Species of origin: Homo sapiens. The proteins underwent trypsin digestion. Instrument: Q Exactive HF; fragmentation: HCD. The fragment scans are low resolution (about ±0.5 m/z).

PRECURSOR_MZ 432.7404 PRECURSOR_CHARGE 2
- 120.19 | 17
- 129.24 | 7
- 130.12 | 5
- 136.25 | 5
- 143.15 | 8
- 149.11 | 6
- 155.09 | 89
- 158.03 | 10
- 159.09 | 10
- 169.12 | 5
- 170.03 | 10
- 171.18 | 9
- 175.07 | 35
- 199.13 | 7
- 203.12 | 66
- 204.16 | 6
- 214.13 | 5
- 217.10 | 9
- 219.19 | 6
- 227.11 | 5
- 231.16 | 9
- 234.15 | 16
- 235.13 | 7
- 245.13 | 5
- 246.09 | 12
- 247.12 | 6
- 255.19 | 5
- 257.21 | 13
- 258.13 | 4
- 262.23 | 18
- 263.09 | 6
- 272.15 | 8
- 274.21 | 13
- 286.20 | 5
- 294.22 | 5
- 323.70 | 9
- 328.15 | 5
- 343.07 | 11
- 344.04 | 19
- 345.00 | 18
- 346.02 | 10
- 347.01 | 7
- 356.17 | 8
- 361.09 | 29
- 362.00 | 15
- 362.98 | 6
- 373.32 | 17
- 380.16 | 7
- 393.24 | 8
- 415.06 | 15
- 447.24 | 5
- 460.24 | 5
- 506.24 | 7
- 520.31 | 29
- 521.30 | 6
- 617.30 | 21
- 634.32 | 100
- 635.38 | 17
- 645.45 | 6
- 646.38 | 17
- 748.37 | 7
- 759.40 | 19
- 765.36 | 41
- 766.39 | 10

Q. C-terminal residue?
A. Arginine, written R.

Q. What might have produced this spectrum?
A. {"VMNFVVR": "99%"}

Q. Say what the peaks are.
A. 175.07 y1+; 274.21 y2+; 373.32 y3+; 520.31 y4+; 634.32 y5+; 765.36 y6+; 231.16 b2+; 158.03 y1-NH3+; 356.17 y3-NH3+; 617.30 y5-NH3+; 748.37 y6-NH3+; 328.15 b3-NH3+; 203.12 a2+; 120.19 imm. F; 521.30 y4+ 13C; 635.38 y5+ 13C; 766.39 y6+ 13C

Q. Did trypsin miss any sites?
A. No site was missed.

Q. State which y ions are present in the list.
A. y1, y2, y3, y4, y5 and y6.

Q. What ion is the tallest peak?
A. What appears at m/z 634.32 is y5+, namely the last 5 residues (NFVVR), charge 1+.

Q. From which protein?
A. Multifunctional procollagen lysine hydroxylase and glycosyltransferase LH3 (PLOD3, O60568), residues 649 to 655.